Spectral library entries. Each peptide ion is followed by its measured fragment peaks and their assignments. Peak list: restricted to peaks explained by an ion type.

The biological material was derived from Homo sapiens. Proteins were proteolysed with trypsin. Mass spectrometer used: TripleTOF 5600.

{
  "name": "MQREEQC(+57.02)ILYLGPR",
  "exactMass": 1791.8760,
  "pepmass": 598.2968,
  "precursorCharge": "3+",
  "moz": [86.095, 175.118, 312.163, 329.200, 416.213, 442.286, 481.698, 496.268, 605.344, 674.303, 718.431, 802.367, 831.522, 962.379, 991.557, 1075.477],
  "i": [33, 9, 19, 18, 12, 26, 13, 10, 63, 12, 100, 27, 20, 35, 15, 20],
  "ann": ["L/I immonium", "y1", "y3-17", "y3", "b3", "y4", "b7(2+)", "y8(2+)", "y5", "b5", "y6", "b6", "y7", "b7", "y8", "b8"]
}
Match confidence: 99%

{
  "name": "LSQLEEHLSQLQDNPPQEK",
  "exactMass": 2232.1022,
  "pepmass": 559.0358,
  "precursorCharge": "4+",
  "moz": [84.044, 86.096, 110.069, 201.121, 216.098, 226.121, 230.077, 258.143, 276.154, 299.665, 311.175, 329.190, 355.162, 386.210, 387.191, 452.217, 501.272, 574.298, 580.299, 583.303, 598.326, 712.361, 819.420, 820.394, 827.383, 837.407, 938.437, 950.512, 1037.542],
  "i": [17, 42, 6, 14, 14, 9, 6, 8, 11, 12, 7, 10, 8, 7, 7, 9, 46, 11, 9, 9, 100, 12, 9, 10, 9, 9, 6, 12, 12],
  "ann": ["E-18 immonium", "L/I immonium", "H immonium", "b2", "SQ internal", "PQ internal", "DN internal", "y2-18", "y2", "y5(2+)", "b3-18", "b3", "PQE internal", "y3-18", "y3-17", "PPQE internal", "y4", "b10-18(2+)", "y5-18", "b10(2+)", "y5", "y6", "b7-18", "b7-17", "y7", "b7", "y8-17", "b8", "b9"]
}
Match confidence: 99%

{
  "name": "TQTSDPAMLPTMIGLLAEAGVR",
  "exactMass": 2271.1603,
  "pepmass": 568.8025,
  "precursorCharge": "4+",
  "moz": [86.095, 104.051, 230.115, 302.154, 331.213, 385.225, 402.252, 415.240, 515.219, 531.286, 584.321, 613.343, 630.280, 664.365, 683.306, 701.299, 832.346, 885.507, 919.464, 945.437, 998.614, 1129.636, 1230.706],
  "i": [82, 28, 40, 21, 38, 19, 100, 32, 19, 67, 25, 40, 17, 18, 32, 30, 19, 40, 42, 29, 35, 29, 32],
  "ann": ["L/I immonium", "M immonium", "b2", "MIG internal", "y3", "y4-17", "y4", "MIGL internal", "b5-18", "y5", "y6-18", "PTMIGL internal", "b6", "y13(2+)", "b7-18", "b7", "b8", "y9", "y18-17(2+)", "b9", "y10", "y11", "y12"]
}
Match confidence: 99%

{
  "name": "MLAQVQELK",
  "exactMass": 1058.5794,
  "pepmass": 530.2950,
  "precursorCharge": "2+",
  "moz": [86.099, 104.052, 129.102, 147.113, 217.138, 245.132, 260.200, 389.232, 499.281, 517.296, 616.375, 744.422, 815.450, 928.535],
  "i": [11, 11, 7, 9, 58, 26, 13, 7, 8, 11, 17, 17, 100, 10],
  "ann": ["L/I immonium", "M immonium", "y1-18", "y1", "a2", "b2", "y2", "y3", "y4-18", "y4", "y5", "y6", "y7", "y8"]
}
Match confidence: 99%

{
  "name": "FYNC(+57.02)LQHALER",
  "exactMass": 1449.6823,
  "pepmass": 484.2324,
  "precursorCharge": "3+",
  "moz": [86.096, 110.071, 120.078, 136.076, 175.118, 283.142, 311.134, 313.178, 513.761, 570.780, 625.354, 652.308, 753.408, 866.487],
  "i": [46, 17, 57, 38, 19, 70, 21, 13, 16, 100, 58, 28, 29, 43],
  "ann": ["L/I immonium", "H immonium", "F immonium", "Y immonium", "y1", "a2", "b2", "y5(2+)", "y8(2+)", "y9(2+)", "y5", "y10(2+)", "y6", "y7"]
}
Match confidence: 99%